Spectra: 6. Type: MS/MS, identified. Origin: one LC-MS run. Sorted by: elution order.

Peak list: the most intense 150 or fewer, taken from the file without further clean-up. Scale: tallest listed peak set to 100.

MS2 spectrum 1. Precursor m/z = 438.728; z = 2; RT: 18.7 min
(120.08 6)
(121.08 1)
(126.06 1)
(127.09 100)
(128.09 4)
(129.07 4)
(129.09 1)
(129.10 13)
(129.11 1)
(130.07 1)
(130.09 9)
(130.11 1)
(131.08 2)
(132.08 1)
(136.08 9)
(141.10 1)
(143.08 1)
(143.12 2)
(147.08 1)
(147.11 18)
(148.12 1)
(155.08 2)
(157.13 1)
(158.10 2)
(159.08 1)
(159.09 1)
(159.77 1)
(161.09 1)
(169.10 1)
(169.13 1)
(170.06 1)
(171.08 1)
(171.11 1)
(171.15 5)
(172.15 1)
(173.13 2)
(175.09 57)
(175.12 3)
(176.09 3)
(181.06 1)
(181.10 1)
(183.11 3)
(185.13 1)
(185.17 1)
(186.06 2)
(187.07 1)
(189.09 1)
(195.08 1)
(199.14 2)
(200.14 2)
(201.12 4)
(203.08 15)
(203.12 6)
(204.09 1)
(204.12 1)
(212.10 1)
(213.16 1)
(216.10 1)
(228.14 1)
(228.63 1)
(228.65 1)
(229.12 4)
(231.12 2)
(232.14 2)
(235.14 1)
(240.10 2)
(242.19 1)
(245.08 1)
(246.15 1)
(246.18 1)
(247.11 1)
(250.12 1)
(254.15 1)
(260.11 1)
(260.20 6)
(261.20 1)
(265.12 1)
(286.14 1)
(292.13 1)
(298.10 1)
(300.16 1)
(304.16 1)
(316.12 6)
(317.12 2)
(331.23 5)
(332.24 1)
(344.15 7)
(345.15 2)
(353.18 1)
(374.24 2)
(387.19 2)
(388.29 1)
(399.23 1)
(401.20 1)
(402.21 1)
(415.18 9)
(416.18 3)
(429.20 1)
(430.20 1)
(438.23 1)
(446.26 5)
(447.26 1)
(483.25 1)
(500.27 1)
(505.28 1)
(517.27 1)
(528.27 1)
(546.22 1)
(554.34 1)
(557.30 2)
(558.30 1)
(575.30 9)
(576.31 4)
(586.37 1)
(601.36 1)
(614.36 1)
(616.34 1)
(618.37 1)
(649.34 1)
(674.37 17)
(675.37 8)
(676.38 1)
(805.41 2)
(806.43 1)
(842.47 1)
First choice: AMVEDAIK, near certain
Matched intensity: 48%
Identified fragments:
* 147.11 = y1
* 260.20 = y2
* 331.23 = y3
* 446.26 = y4
* 575.30 = y5
* 674.37 = y6
* 805.41 = y7
* 203.08 = b2
* 129.10 = y1-H2O
* 130.09 = y1-NH3
* 242.19 = y2-H2O
* 175.09 = a2
* 298.10 = int EDA-H2O
* 300.16 = int DAI
* 316.12 = int EDA
* 344.15 = int VED
* 415.18 = int VEDA
* 429.20 = int EDAI
* 148.12 = y1 iso1
* 176.09 = a2 iso1
* 204.09 = b2 iso1
* 261.20 = y2 iso1
* 317.12 = int EDA iso1
* 332.24 = y3 iso1
* 345.15 = int VED iso1
* 416.18 = int VEDA iso1
* 430.20 = int EDAI iso1
* 447.26 = y4 iso1
* 576.31 = y5 iso1
* 675.37 = y6 iso1
* 676.38 = y6 iso2

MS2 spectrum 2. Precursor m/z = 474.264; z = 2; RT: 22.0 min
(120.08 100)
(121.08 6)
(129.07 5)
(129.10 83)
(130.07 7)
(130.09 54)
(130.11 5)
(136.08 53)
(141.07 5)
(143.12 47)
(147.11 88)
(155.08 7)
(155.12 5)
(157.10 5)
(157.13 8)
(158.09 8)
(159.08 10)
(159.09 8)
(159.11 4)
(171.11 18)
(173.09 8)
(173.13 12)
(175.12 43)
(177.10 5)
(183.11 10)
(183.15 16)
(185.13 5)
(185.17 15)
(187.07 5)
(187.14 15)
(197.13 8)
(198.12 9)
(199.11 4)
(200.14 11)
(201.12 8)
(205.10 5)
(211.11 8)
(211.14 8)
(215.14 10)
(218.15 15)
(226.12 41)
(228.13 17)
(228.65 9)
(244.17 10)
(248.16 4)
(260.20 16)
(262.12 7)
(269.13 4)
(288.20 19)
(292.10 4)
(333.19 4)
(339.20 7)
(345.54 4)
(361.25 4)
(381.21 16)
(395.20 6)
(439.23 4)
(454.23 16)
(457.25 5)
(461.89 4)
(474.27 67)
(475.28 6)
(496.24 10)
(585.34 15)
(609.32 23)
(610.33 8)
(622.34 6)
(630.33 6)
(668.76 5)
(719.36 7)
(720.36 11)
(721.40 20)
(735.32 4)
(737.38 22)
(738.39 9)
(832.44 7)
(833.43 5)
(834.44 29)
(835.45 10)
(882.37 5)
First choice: IPQIDYAK, near certain
Matched intensity: 41%
Identified fragments:
* 147.11 = y1
* 218.15 = y2
* 381.21 = y3
* 496.24 = y4
* 609.32 = y5
* 737.38 = y6
* 834.44 = y7
* 211.14 = b2
* 339.20 = b3
* 129.10 = y1-H2O
* 130.09 = y1-NH3
* 200.14 = y2-H2O
* 201.12 = y2-NH3
* 720.36 = y6-NH3
* 183.15 = a2
* 454.23 = int PQID
* 136.08 = imm(Y)
* 130.11 = y1-H2O iso1
* 610.33 = y5 iso1
* 738.39 = y6 iso1
* 835.45 = y7 iso1

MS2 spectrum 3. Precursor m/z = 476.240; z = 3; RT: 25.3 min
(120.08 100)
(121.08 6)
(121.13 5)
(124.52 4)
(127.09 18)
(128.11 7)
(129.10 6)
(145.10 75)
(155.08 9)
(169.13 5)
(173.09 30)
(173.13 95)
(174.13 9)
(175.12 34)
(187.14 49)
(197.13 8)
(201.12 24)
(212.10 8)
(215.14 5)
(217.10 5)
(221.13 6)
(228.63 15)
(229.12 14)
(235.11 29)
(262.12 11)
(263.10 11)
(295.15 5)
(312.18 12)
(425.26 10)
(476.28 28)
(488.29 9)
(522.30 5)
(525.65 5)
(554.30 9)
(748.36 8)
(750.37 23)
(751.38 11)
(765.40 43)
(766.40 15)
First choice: ATIDFNPNEIHR, near certain
Matched intensity: 66%
Identified fragments:
* 175.12 = y1
* 312.18 = y2
* 425.26 = y3
* 554.30 = y4
* 765.40 = y6
* 173.09 = b2
* 295.15 = y2-NH3
* 155.08 = b2-H2O
* 145.10 = a2
* 187.14 = int TI-CO
* 197.13 = int TI-H2O
* 201.12 = int ID-CO
* 212.10 = int NP
* 215.14 = int TI
* 229.12 = int ID
* 235.11 = int DF-CO
* 262.12 = int FN
* 263.10 = int DF
* 120.08 = imm(F)
* 121.08 = imm(F) iso1
* 766.40 = y6 iso1

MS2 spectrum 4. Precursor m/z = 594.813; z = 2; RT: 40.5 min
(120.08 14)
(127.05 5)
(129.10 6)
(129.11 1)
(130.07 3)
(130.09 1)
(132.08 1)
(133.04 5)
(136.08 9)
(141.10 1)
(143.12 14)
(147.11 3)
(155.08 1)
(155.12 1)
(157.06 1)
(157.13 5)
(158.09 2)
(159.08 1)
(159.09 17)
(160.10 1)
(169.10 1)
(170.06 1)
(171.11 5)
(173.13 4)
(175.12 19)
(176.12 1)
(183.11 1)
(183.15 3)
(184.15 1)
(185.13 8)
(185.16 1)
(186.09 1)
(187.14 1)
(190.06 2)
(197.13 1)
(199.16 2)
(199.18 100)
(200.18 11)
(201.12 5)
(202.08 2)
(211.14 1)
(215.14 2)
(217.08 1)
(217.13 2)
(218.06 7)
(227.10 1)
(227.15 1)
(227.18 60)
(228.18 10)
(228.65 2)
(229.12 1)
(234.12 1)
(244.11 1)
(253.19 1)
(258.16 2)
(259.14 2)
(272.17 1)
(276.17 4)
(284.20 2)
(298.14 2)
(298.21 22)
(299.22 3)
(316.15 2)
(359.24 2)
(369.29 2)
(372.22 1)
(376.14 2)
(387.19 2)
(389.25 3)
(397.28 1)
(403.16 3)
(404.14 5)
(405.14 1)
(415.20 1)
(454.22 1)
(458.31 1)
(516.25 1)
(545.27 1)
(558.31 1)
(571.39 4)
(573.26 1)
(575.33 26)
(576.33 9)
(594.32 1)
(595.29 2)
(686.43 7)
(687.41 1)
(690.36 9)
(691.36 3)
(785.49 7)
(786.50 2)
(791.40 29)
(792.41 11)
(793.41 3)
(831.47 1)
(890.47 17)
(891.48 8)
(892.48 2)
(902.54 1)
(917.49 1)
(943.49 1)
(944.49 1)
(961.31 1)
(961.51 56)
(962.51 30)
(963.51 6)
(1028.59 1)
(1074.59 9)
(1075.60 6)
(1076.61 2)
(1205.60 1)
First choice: C(cam)GWVDLVALR, very likely
Matched intensity: 13%
Identified fragments:
* 175.12 = y1
* 359.24 = y3
* 458.31 = y4
* 571.39 = y5
* 686.43 = y6
* 785.49 = y7
* 1028.59 = y9
* 218.06 = b2
* 404.14 = b3
* 158.09 = y1-NH3
* 133.04 = a1
* 190.06 = a2
* 376.14 = a3
* 129.11 = imm(R)
* 159.09 = imm(W)
* 160.10 = imm(W) iso1
* 176.12 = y1 iso1
* 405.14 = b3 iso1

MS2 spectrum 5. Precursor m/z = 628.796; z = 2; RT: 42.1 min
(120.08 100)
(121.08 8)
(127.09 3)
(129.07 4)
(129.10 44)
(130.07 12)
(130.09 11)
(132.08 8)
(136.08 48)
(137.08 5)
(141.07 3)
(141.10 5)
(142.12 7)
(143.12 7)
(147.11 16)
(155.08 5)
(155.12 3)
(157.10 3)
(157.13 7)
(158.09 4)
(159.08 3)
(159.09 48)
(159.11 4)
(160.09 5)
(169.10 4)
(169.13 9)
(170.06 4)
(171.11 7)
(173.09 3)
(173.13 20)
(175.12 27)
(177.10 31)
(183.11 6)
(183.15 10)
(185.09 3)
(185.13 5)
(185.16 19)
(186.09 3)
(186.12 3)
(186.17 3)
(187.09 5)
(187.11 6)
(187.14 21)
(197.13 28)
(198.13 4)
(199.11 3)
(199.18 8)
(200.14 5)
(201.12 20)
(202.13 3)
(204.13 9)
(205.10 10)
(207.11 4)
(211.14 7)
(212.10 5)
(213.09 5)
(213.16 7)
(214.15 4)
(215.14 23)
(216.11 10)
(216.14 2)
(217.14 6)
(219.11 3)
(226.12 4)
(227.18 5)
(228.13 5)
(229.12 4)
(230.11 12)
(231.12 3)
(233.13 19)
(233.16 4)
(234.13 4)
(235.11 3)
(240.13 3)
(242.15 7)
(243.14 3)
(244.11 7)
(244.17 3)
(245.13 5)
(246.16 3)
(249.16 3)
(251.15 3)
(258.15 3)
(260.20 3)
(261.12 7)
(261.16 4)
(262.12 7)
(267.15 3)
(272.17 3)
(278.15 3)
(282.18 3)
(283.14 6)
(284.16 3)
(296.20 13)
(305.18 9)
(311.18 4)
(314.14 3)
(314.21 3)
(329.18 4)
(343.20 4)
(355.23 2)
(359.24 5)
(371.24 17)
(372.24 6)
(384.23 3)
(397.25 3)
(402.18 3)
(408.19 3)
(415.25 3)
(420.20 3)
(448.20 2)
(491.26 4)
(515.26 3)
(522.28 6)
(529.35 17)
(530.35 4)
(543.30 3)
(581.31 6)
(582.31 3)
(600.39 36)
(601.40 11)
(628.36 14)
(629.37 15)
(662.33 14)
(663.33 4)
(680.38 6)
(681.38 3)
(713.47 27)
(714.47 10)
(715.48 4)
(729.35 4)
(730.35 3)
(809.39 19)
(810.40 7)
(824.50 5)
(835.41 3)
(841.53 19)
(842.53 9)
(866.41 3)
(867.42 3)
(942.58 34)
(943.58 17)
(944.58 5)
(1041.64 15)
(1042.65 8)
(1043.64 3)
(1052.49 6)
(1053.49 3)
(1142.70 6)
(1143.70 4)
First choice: GFGWFGNWTGK, near certain
Matched intensity: 29%
Identified fragments:
* 147.11 = y1
* 204.13 = y2
* 305.18 = y3
* 491.26 = y4
* 662.33 = y6
* 809.39 = y7
* 1052.49 = y9
* 205.10 = b2
* 262.12 = b3
* 448.20 = b4
* 129.10 = y1-H2O
* 130.09 = y1-NH3
* 186.12 = y2-H2O
* 187.11 = y2-NH3
* 187.09 = b2-H2O
* 244.11 = b3-H2O
* 177.10 = a2
* 420.20 = a4
* 120.08 = imm(F)
* 159.09 = imm(W)
* 121.08 = imm(F) iso1
* 160.09 = imm(W) iso1
* 663.33 = y6 iso1
* 810.40 = y7 iso1
* 1053.49 = y9 iso1
Likely interfering peptide: ITVTQIAGILAR (2+), giving y1 175.12, b2 215.14, y2 246.16, b3 314.21, y3 359.24, b4 415.25, y5 529.35, y7 713.47, y8 841.53, y9 942.58, y10 1041.64, y11 1142.70

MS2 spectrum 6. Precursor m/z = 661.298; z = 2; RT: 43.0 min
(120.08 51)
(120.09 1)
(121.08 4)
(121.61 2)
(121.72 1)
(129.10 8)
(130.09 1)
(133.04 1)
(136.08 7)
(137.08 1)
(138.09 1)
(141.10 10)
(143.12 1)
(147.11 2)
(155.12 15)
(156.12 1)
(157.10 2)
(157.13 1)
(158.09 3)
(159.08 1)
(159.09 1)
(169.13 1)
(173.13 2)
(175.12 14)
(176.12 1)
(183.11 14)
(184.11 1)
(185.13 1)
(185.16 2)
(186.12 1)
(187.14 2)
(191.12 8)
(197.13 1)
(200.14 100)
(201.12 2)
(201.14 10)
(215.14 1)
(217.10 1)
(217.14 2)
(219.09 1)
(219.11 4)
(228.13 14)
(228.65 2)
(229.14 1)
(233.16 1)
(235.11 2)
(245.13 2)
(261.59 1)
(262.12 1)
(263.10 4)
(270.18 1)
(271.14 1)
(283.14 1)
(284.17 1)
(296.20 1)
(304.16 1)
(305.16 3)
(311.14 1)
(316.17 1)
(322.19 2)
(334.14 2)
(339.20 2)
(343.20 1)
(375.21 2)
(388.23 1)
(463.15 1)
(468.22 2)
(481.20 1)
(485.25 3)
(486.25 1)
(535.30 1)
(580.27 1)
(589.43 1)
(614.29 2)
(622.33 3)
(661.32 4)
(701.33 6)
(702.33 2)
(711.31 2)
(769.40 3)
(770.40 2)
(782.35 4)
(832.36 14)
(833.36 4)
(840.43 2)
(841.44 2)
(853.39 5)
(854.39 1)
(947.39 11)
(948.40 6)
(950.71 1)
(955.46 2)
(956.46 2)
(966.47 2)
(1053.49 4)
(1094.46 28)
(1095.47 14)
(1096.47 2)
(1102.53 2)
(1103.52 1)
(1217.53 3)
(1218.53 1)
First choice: NIFDMSEYFR, near certain
Matched intensity: 65%
Identified fragments:
* 175.12 = y1
* 322.19 = y2
* 485.25 = y3
* 614.29 = y4
* 701.33 = y5
* 832.36 = y6
* 947.39 = y7
* 1094.46 = y8
* 228.13 = b2
* 375.21 = b3
* 158.09 = y1-NH3
* 305.16 = y2-NH3
* 468.22 = y3-NH3
* 200.14 = a2
* 235.11 = int FD-CO
* 263.10 = int FD
* 283.14 = int YF-CO
* 311.14 = int YF
* 120.08 = imm(F)
* 136.08 = imm(Y)
* 121.08 = imm(F) iso1
* 137.08 = imm(Y) iso1
* 176.12 = y1 iso1
* 201.14 = a2 iso1
* 229.14 = b2 iso1
* 702.33 = y5 iso1
* 948.40 = y7 iso1
* 1095.47 = y8 iso1
* 1096.47 = y8 iso2

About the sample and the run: Protease used: trypsin. Instrument used: Q Exactive HF. Fragmentation used: HCD.